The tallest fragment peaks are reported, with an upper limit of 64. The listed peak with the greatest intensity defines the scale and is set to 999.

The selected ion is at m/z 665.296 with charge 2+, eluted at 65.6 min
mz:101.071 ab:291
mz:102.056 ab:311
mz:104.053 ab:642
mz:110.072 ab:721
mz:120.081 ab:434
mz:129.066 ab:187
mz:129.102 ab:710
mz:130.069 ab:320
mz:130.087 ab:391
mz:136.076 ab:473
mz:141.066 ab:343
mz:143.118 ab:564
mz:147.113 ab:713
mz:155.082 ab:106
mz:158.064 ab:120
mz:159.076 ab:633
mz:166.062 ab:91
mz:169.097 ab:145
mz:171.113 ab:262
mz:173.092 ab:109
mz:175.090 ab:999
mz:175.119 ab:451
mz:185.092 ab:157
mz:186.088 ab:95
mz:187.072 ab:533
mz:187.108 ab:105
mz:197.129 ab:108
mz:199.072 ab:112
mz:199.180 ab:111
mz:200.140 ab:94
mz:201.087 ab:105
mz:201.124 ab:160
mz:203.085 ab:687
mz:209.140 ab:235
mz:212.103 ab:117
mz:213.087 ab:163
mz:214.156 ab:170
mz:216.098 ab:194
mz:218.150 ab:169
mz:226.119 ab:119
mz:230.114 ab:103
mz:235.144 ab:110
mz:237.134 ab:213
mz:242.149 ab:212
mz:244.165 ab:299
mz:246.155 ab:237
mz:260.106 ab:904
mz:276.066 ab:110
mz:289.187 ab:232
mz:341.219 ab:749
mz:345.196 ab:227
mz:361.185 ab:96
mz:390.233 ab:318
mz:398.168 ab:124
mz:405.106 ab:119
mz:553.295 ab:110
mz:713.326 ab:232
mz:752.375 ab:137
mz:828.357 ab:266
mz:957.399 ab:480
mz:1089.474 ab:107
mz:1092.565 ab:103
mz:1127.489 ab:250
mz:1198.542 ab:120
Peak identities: 102.056: E immonium | 104.053: M immonium | 129.102: y1-H2O | 130.087: y1-NH3 | 136.076: Y immonium | 147.113: y1 | 175.090: a2 | 200.140: y2-H2O | 201.124: y2-NH3 | 203.085: b2 | 218.150: y2 | 242.149: int(AGI) | 260.106: b3 | 289.187: y3 | 390.233: y4 | 405.106: int(EDC[+57.0215]) | 553.295: y5 | 713.326: y6 | 828.357: y7 | 957.399: y8 | 1198.542: y11
Putative IDs:
1) MAGIEDC[+57.0215]YTAAK (99%)
Modified residues: carbamidomethylation on C7
Matched intensity: 46%
Backbone bonds with an ion: 11 of 11
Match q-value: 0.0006
Source protein: Small ribosomal subunit protein uS5 (rps-2, P51403)
Residues: 212-223
Specificity: one end was not made by the enzyme
Residues the ladder does not order: none

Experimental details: Species in the dataset: Caenorhabditis elegans and Homo sapiens. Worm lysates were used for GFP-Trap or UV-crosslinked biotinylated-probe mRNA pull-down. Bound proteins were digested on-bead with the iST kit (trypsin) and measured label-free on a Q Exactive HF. Digestion of the proteins employed trypsin. MS instrument: Q Exactive HF | fragmentation: HCD.